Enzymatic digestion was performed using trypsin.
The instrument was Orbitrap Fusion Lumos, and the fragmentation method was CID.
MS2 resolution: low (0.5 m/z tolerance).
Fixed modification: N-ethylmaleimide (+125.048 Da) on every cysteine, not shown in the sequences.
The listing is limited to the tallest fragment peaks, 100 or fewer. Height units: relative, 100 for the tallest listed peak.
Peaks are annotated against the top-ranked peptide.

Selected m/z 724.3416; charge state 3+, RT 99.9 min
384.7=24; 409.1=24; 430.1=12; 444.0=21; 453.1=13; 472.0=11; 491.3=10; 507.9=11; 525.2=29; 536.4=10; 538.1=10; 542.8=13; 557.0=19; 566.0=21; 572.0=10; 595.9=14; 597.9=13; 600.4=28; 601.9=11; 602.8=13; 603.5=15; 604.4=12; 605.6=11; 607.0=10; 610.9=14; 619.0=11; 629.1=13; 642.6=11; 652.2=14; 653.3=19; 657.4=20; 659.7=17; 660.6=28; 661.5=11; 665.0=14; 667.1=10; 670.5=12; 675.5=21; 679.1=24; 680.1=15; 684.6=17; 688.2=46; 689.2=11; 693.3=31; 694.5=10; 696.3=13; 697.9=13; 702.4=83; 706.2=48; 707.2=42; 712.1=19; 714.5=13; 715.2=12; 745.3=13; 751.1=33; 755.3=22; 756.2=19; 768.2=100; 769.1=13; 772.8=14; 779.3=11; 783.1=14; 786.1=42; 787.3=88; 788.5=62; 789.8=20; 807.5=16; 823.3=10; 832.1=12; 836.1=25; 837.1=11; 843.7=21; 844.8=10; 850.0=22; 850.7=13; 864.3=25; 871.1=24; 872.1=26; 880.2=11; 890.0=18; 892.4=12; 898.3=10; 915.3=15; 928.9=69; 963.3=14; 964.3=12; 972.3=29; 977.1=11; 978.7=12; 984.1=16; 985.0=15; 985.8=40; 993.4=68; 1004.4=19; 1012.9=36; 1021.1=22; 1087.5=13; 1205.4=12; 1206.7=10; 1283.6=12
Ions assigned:
409.1	y3
430.1	b4
542.8	b9++
572.0	y4
693.3	b12-H2O++
702.4	b12++
751.1	b13++
768.2	y6
769.1	y6 isotope
789.8	y13++
915.3	y7
928.9	y15++
972.3	y8
993.4	y16++
1012.9	b17++
Sequence: ANEDYHLQIDGFPVYFDK, probability 0.99
Formula: C101H139N23O31
Calculated mass: 2170.0007 Da
Error: +1.0 ppm
Explained intensity: 26%
Backbone bonds with an ion: 12 of 17
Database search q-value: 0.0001
Measured neutral mass: 2170.003 Da